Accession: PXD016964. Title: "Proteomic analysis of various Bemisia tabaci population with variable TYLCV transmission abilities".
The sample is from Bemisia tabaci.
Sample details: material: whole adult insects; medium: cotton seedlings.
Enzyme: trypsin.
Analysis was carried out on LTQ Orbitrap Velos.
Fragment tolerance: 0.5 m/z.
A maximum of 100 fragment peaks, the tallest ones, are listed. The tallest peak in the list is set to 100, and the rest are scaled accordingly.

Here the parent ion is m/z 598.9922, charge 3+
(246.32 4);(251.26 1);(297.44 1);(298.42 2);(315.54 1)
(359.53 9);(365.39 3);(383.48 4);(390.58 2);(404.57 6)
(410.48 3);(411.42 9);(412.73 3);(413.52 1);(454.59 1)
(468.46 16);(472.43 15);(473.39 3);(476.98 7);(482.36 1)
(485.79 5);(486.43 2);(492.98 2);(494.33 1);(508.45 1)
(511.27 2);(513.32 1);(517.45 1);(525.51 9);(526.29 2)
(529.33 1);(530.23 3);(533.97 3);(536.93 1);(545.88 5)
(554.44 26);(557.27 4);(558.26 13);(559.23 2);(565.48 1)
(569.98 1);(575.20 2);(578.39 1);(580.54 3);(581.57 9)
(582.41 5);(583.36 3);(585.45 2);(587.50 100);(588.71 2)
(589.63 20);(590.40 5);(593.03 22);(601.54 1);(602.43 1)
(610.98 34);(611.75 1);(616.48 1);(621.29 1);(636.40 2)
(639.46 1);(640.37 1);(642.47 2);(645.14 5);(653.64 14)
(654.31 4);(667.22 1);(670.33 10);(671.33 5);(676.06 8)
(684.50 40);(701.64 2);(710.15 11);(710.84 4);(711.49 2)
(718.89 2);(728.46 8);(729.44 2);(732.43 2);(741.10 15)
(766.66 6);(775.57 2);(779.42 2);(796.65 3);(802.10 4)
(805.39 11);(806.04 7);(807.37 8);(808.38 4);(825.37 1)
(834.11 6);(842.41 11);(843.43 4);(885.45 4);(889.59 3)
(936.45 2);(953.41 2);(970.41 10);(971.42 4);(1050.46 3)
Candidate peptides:
#1 QGELFLHQNQQLLAR (very strong, 99%)
Mods: none; Chemical formula: C79H127N25O23; Calculated mass: 1793.9537 Da; Mass error: +0.6 ppm; Matched intensity: 46%; Backbone bonds with an ion: 11 of 14; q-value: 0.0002; Precursor neutral mass: 1793.955 Da; Residues the ladder does not order: L13-R15
Identified fragments: y4 (472.43); y6 (728.46); y7 (842.41); y8 (970.41); y8^2 (485.79); y9^2 (554.44); y10^2 (610.98); y11^2 (684.50); y12^2 (741.10); y13^2 (805.39); y14^2 (834.11); b5 (575.20); b8 (953.41); b12^2 (718.89); b5-H2O (557.27); b5-NH3 (558.26); b6-H2O (670.33); b8-H2O^2 (468.46); b9-H2O^2 (525.51); b12-H2O^2 (710.15); precursor-H2O^3 (593.03); y4+i (473.39); b5-NH3+i (559.23); y6+i (729.44); y7+i (843.43); y8+i (971.42)